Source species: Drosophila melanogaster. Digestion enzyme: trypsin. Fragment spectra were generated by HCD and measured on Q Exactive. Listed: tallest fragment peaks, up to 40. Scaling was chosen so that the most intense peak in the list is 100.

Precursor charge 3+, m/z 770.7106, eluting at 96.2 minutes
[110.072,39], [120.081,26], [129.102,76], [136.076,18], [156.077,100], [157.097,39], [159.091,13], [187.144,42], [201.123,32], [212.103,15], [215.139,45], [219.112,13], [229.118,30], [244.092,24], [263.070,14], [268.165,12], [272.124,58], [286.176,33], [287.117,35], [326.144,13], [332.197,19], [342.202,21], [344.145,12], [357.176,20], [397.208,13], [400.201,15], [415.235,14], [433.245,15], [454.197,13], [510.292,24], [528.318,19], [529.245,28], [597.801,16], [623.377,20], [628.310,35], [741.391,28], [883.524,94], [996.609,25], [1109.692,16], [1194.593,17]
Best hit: GVDLDQLLDM(+15.99)PNNQLVELMH, fairly confident, 90%
Share of listed intensity explained: 56%; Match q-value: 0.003; Protein's organism: Drosophila melanogaster; Observed mass: 2309.110 Da; Specificity: one end was not made by the enzyme; Residues the ladder does not order: G1-V2, L4-M10, P11-L15
Interpreted peaks: 110.072 Imm-H | 129.102 a2 | 156.077 y1 | 157.097 b2 | 201.123 DL-28 internal | 212.103 PN internal | 229.118 DL internal | 244.092 DQ internal | 263.070 DM(+15.99) internal | 272.124 b3 | 287.117 y2 | 326.144 PNN internal | 342.202 LLD internal | 344.145 DLD internal | 357.176 LDQ internal | 400.201 y3 | 529.245 y4 | 597.801 y10(2+) | 628.310 y5 | 1194.593 y10